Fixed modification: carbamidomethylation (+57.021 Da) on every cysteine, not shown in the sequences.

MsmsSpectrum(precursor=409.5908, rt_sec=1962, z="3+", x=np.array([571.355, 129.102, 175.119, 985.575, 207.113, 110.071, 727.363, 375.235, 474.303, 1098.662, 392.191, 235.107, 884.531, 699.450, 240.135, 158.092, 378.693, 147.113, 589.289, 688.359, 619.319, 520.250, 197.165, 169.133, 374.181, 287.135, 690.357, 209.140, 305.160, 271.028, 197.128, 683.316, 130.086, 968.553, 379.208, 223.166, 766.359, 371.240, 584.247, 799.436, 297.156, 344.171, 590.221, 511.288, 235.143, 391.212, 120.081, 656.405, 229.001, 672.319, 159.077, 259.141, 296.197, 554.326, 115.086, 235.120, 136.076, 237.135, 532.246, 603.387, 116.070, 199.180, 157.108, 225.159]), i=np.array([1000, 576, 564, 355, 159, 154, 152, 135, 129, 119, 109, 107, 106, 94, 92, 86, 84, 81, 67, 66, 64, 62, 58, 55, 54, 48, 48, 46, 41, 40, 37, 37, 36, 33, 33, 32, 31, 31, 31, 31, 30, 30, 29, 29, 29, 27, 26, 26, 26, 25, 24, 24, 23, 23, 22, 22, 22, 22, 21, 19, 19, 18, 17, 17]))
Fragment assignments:
y1-H2O 157.108
y1-NH3 158.092
internal TG 159.077
internal PV-CO 169.133
y1 175.119
internal PV 197.128
b2-NH3 225.159
y2-NH3 259.141
internal TGQ 287.135
internal PVV 296.197
y3 375.235
y4 474.303
b5-NH3 511.288
y5-NH3 554.326
y5 571.355
b6 656.405
y6 699.450
y8 884.531
y9-NH3 968.553
y9 985.575
y10 1098.662
Suggested sequence: KITGQKPVVTR (confident, 99%)
PTMs: none; Intensity explained: 52%; Backbone bonds with an ion: 8 of 10; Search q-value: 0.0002; Order not fixed by the main ion series: G4-Q5, V9-T10

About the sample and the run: For digestion, trypsin was used. The instrument in this experiment was Orbitrap Exploris 480.